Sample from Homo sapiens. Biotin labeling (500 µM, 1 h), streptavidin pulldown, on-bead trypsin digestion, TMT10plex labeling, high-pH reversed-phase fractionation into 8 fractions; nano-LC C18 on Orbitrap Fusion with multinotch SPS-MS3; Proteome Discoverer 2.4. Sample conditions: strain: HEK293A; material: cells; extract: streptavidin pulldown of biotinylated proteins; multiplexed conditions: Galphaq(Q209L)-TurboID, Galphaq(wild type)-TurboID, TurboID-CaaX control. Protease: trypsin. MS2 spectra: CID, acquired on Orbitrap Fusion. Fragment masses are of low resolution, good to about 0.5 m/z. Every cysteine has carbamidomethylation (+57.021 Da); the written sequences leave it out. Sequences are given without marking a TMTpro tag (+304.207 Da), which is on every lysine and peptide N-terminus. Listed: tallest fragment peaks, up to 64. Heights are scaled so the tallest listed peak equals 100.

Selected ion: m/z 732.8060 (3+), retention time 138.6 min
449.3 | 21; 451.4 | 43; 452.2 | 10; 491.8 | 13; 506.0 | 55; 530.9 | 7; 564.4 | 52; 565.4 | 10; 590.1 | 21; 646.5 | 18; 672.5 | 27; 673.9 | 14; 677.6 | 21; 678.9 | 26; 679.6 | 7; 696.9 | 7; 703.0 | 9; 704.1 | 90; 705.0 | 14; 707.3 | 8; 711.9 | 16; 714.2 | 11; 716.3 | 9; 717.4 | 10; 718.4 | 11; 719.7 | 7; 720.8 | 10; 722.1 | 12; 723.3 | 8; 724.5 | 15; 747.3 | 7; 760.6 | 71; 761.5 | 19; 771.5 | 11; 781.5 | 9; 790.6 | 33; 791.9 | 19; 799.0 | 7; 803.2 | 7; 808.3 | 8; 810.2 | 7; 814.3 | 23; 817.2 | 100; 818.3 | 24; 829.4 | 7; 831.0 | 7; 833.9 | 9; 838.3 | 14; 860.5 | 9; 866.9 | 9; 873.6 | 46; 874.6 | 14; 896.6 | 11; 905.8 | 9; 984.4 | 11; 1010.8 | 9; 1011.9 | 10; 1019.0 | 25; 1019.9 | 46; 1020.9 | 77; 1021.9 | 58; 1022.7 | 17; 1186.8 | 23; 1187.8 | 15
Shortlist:
- CKIPALDLLIK (near certain, 99%)
Precursor mass error: +2.9 ppm
Matched intensity: 48%
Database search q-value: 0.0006
From protein: DNA-dependent protein kinase catalytic subunit (PRKDC, P78527)
Position in protein: 123-133
Taxon: Homo sapiens
Neutral mass: 2195.396 Da
Peak identities: b2^2+ 449.3, y1 451.4, y1 iso1 452.2, b3^2+ 506.0, y2 564.4, y2 iso1 565.4, b5^2+ 590.1, b6^2+ 646.5, y3 677.6, b7^2+ 704.1, b8^2+ 760.6, y4 790.6, b9^2+ 817.2, y10^2+ 866.9, b10^2+ 873.6, y5 905.8, b3 1010.8, y8 1186.8, y8 iso1 1187.8